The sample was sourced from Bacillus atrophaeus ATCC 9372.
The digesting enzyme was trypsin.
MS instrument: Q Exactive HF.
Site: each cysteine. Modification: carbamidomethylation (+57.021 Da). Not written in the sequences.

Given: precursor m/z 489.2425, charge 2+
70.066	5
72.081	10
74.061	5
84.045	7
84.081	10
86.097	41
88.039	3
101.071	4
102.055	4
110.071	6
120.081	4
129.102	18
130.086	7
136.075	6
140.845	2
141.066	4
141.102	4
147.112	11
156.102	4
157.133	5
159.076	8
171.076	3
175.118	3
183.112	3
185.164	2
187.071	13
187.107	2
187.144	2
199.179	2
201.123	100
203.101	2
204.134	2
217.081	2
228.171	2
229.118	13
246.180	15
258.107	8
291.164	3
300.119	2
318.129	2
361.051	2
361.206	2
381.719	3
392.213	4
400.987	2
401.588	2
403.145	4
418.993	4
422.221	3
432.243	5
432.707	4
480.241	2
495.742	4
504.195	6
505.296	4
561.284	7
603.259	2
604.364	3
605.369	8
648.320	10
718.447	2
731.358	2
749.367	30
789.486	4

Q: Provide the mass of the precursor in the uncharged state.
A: A neutral mass of 976.470 Da follows from (m/z − 1.00728) × 2.

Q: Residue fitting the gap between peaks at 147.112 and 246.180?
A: Peak-to-peak difference 99.068; matches valine (V), residue mass 99.068.

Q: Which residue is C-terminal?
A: Lysine (K)

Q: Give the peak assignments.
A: 147.11 is y1 +K, 246.18 is y2 +V, 361.21 is y3 +D, 432.24 is y4 +A, 561.28 is y5 +E, 648.32 is y6 +S, 749.37 is y7 +T, 229.12 is b2 +DI, 129.10 is y1-H2O, 130.09 is y1-NH3, 228.17 is y2-H2O, 731.36 is y7-H2O, 88.04 is a1, 201.12 is a2, 480.24 is precursor-H2O(2+), 217.08 is int. SE, 300.12 is int. TSE-H2O, 318.13 is int. TSE, 403.15 is int. SEAD, 72.08 is imm V, 74.06 is imm T, 84.05 is imm E-H2O, 84.08 is imm K-NH3, 86.10 is imm L/I, 102.06 is imm E

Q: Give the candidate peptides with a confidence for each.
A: DITSEADVK, probability 0.99
Probably mixed in: GEAIVITSGK, 2+, precursor 487.78. Ions: 187.07 is b2, 204.13 is y2, 258.11 is b3, 291.16 is y3, 392.21 is y4, 505.30 is y5, 604.36 is y6